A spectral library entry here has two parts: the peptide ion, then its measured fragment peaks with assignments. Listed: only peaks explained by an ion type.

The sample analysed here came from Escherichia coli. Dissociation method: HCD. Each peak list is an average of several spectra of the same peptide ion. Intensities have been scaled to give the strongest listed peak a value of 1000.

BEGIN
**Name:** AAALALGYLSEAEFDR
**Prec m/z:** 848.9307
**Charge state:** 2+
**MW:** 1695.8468
120.081 : 101 (imm F); 136.076 : 136 (imm Y); 143.082 : 203 (b(2)); 175.119 : 394 (y(1)); 214.119 : 602 (b(3))
299.208 : 174 (a(4)); 312.156 : 111 (int. LSE-18); 327.203 : 455 (b(4)); 330.167 : 68 (int. LSE); 370.246 : 163 (a(5))
398.241 : 317 (b(5)); 437.215 : 103 (y(3)); 566.258 : 52 (y(4)); 637.295 : 154 (y(5)); 766.337 : 87 (y(6))
853.370 : 344 (y(7)); 966.455 : 312 (y(8)); 1129.518 : 272 (y(9)); 1186.540 : 1000 (y(10)); 1299.624 : 476 (y(11))
1370.662 : 329 (y(12))
END
Probability correct: 99%

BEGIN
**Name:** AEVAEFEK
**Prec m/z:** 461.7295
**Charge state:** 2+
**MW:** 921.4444
72.081 : 761 (imm V); 84.045 : 318 (imm E-18); 84.081 : 536 (imm K-17); 101.107 : 36 (imm K); 102.055 : 645 (imm E)
120.081 : 668 (imm F); 129.102 : 564 (y(1)-18); 130.086 : 270 (y(1)-17); 143.118 : 106 (int. VA-28); 147.113 : 460 (y(1))
171.113 : 196 (int. VA); 173.092 : 1000 (a(2)); 201.087 : 756 (b(2)); 258.144 : 184 (y(2)-18); 276.155 : 143 (y(2))
348.157 : 58 (int. AEF); 423.223 : 187 (y(3)); 534.255 : 47 (y(4)-18); 552.265 : 71 (y(4)); 623.302 : 153 (y(5))
722.371 : 99 (y(6))
END
Probability correct: 99%

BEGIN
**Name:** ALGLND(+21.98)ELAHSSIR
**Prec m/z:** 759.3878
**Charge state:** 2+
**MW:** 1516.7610
102.055 : 60 (imm E); 110.071 : 583 (imm H); 112.087 : 97 (imm R-17); 157.134 : 425 (a(2)); 158.093 : 114 (y(1)-17)
173.129 : 66 (int. SI-28); 175.119 : 1000 (y(1)); 185.129 : 234 (b(2)); 201.124 : 103 (int. SI); 242.150 : 264 (b(3))
271.177 : 71 (y(2)-17); 288.203 : 127 (y(2)); 375.233 : 91 (y(3)); 462.268 : 77 (y(4)); 528.758 : 79 (b(10)^2)
563.270 : 78 (b(11)-18^2); 572.276 : 70 (b(11)^2); 606.285 : 371 (b(6)); 667.329 : 63 (y(12)^2); 670.364 : 59 (y(6))
707.332 : 95 (a(7)); 735.323 : 107 (b(7)); 750.384 : 222 (precursor-18^2); 750.880 : 272 (precursor-17^2); 783.450 : 104 (y(7))
848.414 : 69 (b(8)); 891.456 : 117 (a(9)); 894.482 : 73 (y(8)-18); 912.491 : 203 (y(8)); 919.449 : 237 (b(9))
1146.518 : 94 (y(10)-17)
END
Probability correct: 99%

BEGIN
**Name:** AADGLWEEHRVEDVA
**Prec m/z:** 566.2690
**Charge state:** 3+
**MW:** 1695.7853
115.087 : 1000 (a(2)); 143.082 : 704 (b(2)); 159.092 : 581 (imm W); 189.124 : 66 (y(2)); 244.092 : 110 (int. ADG)
258.109 : 96 (b(3)); 286.139 : 171 (y(3)-18); 315.131 : 61 (b(4)); 316.129 : 68 (int. WE); 472.218 : 69 (int. DGLW)
500.251 : 32 (int. RVED); 583.271 : 32 (b(10)^2); 626.293 : 407 (y(10)-18^2); 635.297 : 290 (y(10)^2); 688.364 : 151 (y(6))
691.839 : 66 (y(11)^2); 720.348 : 205 (y(12)^2); 754.844 : 237 (b(13)^2); 768.856 : 68 (y(13)-18^2); 777.863 : 275 (y(13)^2)
813.376 : 151 (y(14)^2); 825.423 : 283 (y(7)); 954.466 : 241 (y(8)); 1065.493 : 68 (y(9)-18); 1083.506 : 374 (y(9))
1269.589 : 223 (y(10))
END
Probability correct: 99%

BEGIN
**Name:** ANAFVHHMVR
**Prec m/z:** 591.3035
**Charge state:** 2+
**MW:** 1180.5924
110.071 : 929 (imm H); 120.081 : 332 (imm F); 158.092 : 165 (a(2)); 169.061 : 259 (b(2)-17); 175.119 : 663 (y(1))
186.087 : 992 (b(2)); 257.124 : 852 (b(3)); 340.176 : 302 (y(5)^2); 376.197 : 174 (a(4)); 404.192 : 148 (b(4))
405.228 : 283 (y(3)); 498.762 : 187 (y(8)^2); 542.286 : 793 (y(4)); 679.345 : 1000 (y(5)); 778.412 : 474 (y(6))
925.477 : 253 (y(7))
END
Probability correct: 99%